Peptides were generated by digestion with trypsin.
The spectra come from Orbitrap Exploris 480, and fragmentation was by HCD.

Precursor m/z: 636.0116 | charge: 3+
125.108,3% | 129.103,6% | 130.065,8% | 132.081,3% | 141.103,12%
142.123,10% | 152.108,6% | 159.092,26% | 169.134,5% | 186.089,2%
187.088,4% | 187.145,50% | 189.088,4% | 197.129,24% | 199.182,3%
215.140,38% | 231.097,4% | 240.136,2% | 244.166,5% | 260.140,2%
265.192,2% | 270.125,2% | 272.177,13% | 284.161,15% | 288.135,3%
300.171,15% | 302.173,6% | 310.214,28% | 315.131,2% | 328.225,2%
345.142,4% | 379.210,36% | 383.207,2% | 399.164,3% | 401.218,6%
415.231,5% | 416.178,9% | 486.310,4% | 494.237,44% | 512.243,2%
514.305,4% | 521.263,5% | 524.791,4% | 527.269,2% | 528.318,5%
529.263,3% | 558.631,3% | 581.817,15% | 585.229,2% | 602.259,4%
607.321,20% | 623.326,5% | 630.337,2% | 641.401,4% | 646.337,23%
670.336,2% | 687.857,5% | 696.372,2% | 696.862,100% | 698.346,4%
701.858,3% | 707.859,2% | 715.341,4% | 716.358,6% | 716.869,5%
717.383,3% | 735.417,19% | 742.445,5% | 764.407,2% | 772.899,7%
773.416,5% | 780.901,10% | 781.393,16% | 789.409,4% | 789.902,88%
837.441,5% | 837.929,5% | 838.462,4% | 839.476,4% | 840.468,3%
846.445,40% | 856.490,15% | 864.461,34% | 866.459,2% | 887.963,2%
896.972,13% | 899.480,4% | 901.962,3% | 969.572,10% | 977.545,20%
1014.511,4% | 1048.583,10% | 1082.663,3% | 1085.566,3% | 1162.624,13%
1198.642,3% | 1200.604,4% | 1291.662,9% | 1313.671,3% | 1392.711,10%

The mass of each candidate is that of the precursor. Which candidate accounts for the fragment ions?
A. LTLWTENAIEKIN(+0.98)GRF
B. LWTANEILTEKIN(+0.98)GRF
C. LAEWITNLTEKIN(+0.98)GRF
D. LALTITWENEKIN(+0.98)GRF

A

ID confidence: firm, 99%
Labelled peaks:
159.09 imm. W
186.09 int(NA)
187.15 a2
197.13 b2-H2O
215.14 b2
231.10 int(TE)
260.14 int(WT-CO)
270.13 int(WT-H2O)
272.18 int(LW-CO)
288.14 int(WT)
300.17 int(LW)
310.21 b3-H2O
315.13 int(ENA)
328.23 b3
345.14 int(TEN)
379.21 y3
383.21 int(TLW-H2O)
401.22 int(TLW)
416.18 int(TENA)
486.31 a4
494.24 y4
514.31 b4
524.79 y9++
581.82 y10++
607.32 y5
630.34 parent-NH3+++
646.34 y11++
687.86 y12-H2O++
696.86 y12++
735.42 y6
764.41 b13++
780.90 y13-H2O++
781.39 y13-NH3++
789.90 y13++
837.44 y14-H2O++
837.93 y14-NH3++
846.45 y14++
864.46 y7
887.96 y15-H2O++
896.97 y15++
977.55 y8
1048.58 y9
1162.62 y10
1291.66 y11
1392.71 y12